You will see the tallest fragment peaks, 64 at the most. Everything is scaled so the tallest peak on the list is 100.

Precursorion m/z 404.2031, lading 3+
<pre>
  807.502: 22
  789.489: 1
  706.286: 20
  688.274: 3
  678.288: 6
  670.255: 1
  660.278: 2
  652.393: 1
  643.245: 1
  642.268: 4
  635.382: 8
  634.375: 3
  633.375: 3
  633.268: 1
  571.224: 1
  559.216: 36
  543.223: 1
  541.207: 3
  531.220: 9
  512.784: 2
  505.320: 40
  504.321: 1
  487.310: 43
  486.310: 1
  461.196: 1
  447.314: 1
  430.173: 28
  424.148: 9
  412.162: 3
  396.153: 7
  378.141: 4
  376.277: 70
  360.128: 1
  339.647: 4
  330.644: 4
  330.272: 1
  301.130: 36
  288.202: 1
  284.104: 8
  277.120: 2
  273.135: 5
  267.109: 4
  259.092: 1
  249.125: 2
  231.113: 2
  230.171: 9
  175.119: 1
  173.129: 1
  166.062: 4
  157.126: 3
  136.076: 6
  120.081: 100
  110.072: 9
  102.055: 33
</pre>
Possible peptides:
1. YHEEFEK[+229.1629] | 0.98
Elemental formula: C53[13C]4H80N11[15N]O17; Bonds covered: 5 of 6; Species: Mus musculus; Residues the ladder does not order: Y1-H2
Ion assignments:
<pre>
  807.502: 22 <none>
  789.489: 1 <none>
  706.286: 20 <b5>
  688.274: 3 <b5-H2O>
  678.288: 6 <a5>
  670.255: 1 <none>
  660.278: 2 <none>
  652.393: 1 <y3>
  643.245: 1 <none>
  642.268: 4 <none>
  635.382: 8 <none>
  634.375: 3 <y3-H2O>
  633.375: 3 <none>
  633.268: 1 <none>
  571.224: 1 <none>
  559.216: 36 <b4>
  543.223: 1 <int. HEEF>
  541.207: 3 <b4-H2O>
  531.220: 9 <a4>
  512.784: 2 <none>
  505.320: 40 <y2>
  504.321: 1 <none>
  487.310: 43 <y2-H2O>
  486.310: 1 <none>
  461.196: 1 <none>
  447.314: 1 <none>
  430.173: 28 <b3>
  424.148: 9 <none>
  412.162: 3 <b3-H2O>
  396.153: 7 <int. HEE>
  378.141: 4 <int. HEE-H2O>
  376.277: 70 <y1>
  360.128: 1 <none>
  339.647: 4 <none>
  330.644: 4 <none>
  330.272: 1 <none>
  301.130: 36 <b2>
  288.202: 1 <none>
  284.104: 8 <none>
  277.120: 2 <int. EF>
  273.135: 5 <a2>
  267.109: 4 <int. HE>
  259.092: 1 <int. EE>
  249.125: 2 <int. EF-CO>
  231.113: 2 <none>
  230.171: 9 <whole tag>
  175.119: 1 <none>
  173.129: 1 <none>
  166.062: 4 <none>
  157.126: 3 <none>
  136.076: 6 <imm. Y>
  120.081: 100 <imm. F>
  110.072: 9 <imm. H>
  102.055: 33 <imm. E>
</pre>

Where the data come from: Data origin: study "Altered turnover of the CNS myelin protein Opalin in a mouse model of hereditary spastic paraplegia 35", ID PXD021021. Taxonomy: Mus musculus. Recorded for this sample: material: brain myelin; mixed conditions: wild type and FA2H knockout at 6, 13 and 17 months. The digestion used trypsin. Acquisition instrument: LTQ Orbitrap Velos. Note that fragments of known charge are reported as if singly charged.